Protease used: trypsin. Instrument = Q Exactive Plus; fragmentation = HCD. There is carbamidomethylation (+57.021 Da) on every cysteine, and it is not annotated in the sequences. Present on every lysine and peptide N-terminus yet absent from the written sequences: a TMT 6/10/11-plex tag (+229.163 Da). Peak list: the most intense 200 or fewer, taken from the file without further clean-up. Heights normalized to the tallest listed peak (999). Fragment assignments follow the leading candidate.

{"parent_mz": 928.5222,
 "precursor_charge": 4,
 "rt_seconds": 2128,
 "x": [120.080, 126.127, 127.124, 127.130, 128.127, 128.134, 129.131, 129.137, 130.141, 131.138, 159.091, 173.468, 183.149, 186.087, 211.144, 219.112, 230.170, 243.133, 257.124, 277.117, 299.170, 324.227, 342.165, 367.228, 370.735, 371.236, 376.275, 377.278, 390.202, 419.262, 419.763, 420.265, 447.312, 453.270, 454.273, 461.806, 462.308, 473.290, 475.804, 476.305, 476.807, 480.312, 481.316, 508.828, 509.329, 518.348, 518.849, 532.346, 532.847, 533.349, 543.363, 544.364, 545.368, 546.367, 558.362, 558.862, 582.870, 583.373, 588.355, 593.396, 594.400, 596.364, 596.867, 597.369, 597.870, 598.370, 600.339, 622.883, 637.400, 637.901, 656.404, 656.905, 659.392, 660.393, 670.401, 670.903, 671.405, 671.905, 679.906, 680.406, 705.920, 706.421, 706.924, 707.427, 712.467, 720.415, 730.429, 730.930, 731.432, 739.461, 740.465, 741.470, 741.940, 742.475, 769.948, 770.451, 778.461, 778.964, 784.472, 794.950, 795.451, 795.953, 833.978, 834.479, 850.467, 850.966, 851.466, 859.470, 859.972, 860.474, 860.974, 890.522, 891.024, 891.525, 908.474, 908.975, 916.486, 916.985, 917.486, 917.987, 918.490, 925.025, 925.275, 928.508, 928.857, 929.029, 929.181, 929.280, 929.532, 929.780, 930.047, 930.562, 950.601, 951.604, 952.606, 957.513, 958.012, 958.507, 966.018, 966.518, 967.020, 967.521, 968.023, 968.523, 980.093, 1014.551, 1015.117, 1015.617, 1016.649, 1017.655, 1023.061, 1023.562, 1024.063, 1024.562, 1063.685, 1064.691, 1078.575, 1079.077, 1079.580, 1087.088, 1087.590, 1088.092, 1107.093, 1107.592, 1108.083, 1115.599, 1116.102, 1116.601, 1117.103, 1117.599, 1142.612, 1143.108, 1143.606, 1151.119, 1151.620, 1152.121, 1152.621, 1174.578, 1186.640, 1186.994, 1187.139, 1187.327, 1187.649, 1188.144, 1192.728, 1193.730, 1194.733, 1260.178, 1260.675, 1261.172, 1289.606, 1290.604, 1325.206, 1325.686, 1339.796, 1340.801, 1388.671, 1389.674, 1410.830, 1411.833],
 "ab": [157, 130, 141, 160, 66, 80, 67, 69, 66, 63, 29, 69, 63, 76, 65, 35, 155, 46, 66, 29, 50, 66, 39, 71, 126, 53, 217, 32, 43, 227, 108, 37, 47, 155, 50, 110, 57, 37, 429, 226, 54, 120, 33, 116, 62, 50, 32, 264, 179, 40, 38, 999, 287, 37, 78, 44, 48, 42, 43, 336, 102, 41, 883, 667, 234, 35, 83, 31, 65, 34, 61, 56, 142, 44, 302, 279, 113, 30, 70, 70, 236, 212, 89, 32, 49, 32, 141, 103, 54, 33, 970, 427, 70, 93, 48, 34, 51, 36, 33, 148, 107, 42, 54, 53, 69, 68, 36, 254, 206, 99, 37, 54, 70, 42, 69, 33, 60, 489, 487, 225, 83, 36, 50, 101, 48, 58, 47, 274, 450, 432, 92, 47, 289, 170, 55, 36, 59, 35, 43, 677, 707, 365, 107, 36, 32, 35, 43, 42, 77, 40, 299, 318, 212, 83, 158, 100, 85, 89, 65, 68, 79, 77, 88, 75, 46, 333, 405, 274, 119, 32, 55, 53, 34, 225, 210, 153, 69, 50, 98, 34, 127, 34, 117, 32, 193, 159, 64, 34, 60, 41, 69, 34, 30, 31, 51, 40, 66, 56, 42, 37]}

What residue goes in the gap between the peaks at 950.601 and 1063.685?
The match is leucine or isoleucine (L/I): gap 113.084, residue mass 113.084.

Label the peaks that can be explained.
376.275 y1, 447.312 y2, 544.364 y3, 659.392 y4, 1016.649 y5, 508.828 y5^2, 558.362 y6^2, 622.883 y7^2, 679.906 y8^2, 730.429 y9^2, 794.950 y10^2, 859.470 y11^2, 916.985 y12^2, 966.518 y13^2, 1023.061 y14^2, 1087.088 y15^2, 1115.599 y16^2, 1151.119 y17^2, 1186.640 y18^2, 1260.178 y19^2, 367.228 b1, 480.312 b2, 593.396 b3, 740.465 b4, 370.735 b4^2, 419.262 b5^2, 950.601 b6, 475.804 b6^2, 1063.685 b7, 532.346 b7^2, 1192.728 b8, 596.867 b8^2, 1339.796 b9, 670.401 b9^2, 1410.830 b10, 705.920 b10^2, 769.948 b12^2, 833.978 b13^2, 890.522 b14^2, 850.467 y11-H2O^2, 908.474 y12-NH3^2, 957.513 y13-H2O^2, 958.012 y13-NH3^2, 1014.551 y14-NH3^2, 1078.575 y15-NH3^2, 1107.093 y16-NH3^2, 1142.612 y17-NH3^2, 712.467 a4, 183.149 internal PL-CO, 186.087 internal GQ, 211.144 internal PL, 219.112 internal FA, 243.133 internal LE, 257.124 internal AGQ, 277.117 internal EF, 299.170 internal GQL, 324.227 internal PLL, 390.202 internal LEF, 453.270 internal PLLE, 473.290 internal KD, 600.339 internal PLLEF, 120.080 F immonium, 230.170 cleaved tag, 126.127 reporter, 127.124 reporter, 127.130 reporter, 128.127 reporter, 128.134 reporter, 129.131 reporter, 129.137 reporter, 130.141 reporter, 131.138 reporter, 371.236 b4^2 13C, 377.278 y1 13C, 419.763 b5^2 13C, 420.265 b5^2 13C2, 454.273 internal PLLE 13C, 476.305 b6^2 13C, 476.807 b6^2 13C2, 481.316 b2 13C, 509.329 y5^2 13C, 532.847 b7^2 13C, 533.349 b7^2 13C2, 545.368 y3 13C, 546.367 y3 13C2, 558.862 y6^2 13C, 594.400 b3 13C, 597.369 b8^2 13C, 597.870 b8^2 13C2, 598.370 b8^2 13C3, 660.393 y4 13C, 670.903 b9^2 13C, 671.405 b9^2 13C2, 671.905 b9^2 13C3, 680.406 y8^2 13C, 706.421 b10^2 13C, 706.924 b10^2 13C2, 707.427 b10^2 13C3, 730.930 y9^2 13C, 731.432 y9^2 13C2, 741.470 b4 13C, 742.475 b4 13C2, 770.451 b12^2 13C, 795.451 y10^2 13C, 795.953 y10^2 13C2, 834.479 b13^2 13C, 850.966 y11-H2O^2 13C, 851.466 y11-H2O^2 13C2, 859.972 y11^2 13C, 860.474 y11^2 13C2, 860.974 y11^2 13C3, 891.024 b14^2 13C, 891.525 b14^2 13C2, 908.975 y12-NH3^2 13C, 917.486 y12^2 13C, 917.987 y12^2 13C2, 918.490 y12^2 13C3, 951.604 b6 13C, 952.606 b6 13C2, 958.507 y13-NH3^2 13C, 967.020 y13^2 13C, 967.521 y13^2 13C2, 968.023 y13^2 13C3, 1017.655 y5 13C, 1023.562 y14^2 13C, 1024.063 y14^2 13C2, 1024.562 y14^2 13C3, 1064.691 b7 13C, 1079.077 y15-NH3^2 13C, 1079.580 y15-NH3^2 13C2, 1087.590 y15^2 13C, 1088.092 y15^2 13C2, 1107.592 y16-NH3^2 13C, 1116.102 y16^2 13C, 1116.601 y16^2 13C2, 1117.103 y16^2 13C3, 1143.108 y17-NH3^2 13C, 1143.606 y17-NH3^2 13C2, 1151.620 y17^2 13C, 1152.121 y17^2 13C2, 1152.621 y17^2 13C3, 1187.139 y18^2 13C, 1187.649 y18^2 13C2, 1188.144 y18^2 13C3, 1193.730 b8 13C, 1194.733 b8 13C2, 1260.675 y19^2 13C, 1261.172 y19^2 13C2, 1340.801 b9 13C, 1411.833 b10 13C

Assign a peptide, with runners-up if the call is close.
HLLFPLLEFAAGQLVDEETNEVKDPAK
How sure: 0.99
Lower-ranked matches: n/a

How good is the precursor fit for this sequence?
Error in ppm: +1.5 (calculated m/z 928.5208).

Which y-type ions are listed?
y1, y2, y3, y4, y5, y6, y7, y8, y9, y10, y11, y12, y13, y14, y15, y16, y17, y18 and y19.

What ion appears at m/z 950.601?
The ion observed at m/z 950.601 is b6. It represents the first 6 residues (HLLFPL), charge 1+.